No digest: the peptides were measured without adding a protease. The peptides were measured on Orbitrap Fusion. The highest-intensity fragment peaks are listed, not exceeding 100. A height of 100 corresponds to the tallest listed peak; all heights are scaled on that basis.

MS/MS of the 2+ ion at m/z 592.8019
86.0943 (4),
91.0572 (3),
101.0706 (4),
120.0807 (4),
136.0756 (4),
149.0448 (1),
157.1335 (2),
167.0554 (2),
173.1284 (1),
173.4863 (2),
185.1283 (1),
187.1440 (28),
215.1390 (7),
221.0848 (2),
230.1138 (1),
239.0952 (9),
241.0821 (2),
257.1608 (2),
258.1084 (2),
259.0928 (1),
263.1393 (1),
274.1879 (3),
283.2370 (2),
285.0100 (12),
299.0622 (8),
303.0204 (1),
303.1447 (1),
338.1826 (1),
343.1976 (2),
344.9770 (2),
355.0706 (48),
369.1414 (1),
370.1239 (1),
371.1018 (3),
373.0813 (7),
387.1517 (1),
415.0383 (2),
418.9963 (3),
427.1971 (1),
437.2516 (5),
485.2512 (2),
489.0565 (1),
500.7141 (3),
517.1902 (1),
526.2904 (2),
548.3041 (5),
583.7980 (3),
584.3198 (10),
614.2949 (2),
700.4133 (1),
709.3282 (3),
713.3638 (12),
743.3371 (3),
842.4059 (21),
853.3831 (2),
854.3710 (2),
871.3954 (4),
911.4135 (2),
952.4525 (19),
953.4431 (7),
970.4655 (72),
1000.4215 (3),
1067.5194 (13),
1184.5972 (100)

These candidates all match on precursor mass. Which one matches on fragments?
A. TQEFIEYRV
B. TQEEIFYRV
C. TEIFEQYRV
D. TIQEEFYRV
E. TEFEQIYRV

Answer D: TIQEEFYRV. Count of matched b and y ions: 5 for A, 6 for B, 4 for C, 10 for D and 4 for E.

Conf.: 99%
Fragment assignments:
| m/z | ion |
|---|---|
| 1184.5972 | prec |
| 970.4655 | y7 |
| 187.1440 | a2 |
| 842.4059 | y6 |
| 952.4525 | y7-H2O |
| 1067.5194 | b8 |
| 713.3638 | y5 |
| 584.3198 | y4 |
| 953.4431 | y7-NH3 |
| 215.1390 | b2 |
| 437.2516 | y3 |
| 101.0706 | Imm-Q |
| 136.0756 | Imm-Y |
| 120.0807 | Imm-F |
| 274.1879 | y2 |
| 583.7980 | prec-H2O++ |
| 343.1976 | b3 |
| 241.0821 | internal-EE-H2O |
| 258.1084 | internal-QE |
| 257.1608 | y2-NH3 |
| 911.4135 | b7 |
| 369.1414 | internal-QEE-H2O |
| 387.1517 | internal-QEE |
| 230.1138 | internal-QE-CO |
| 259.0928 | internal-EE |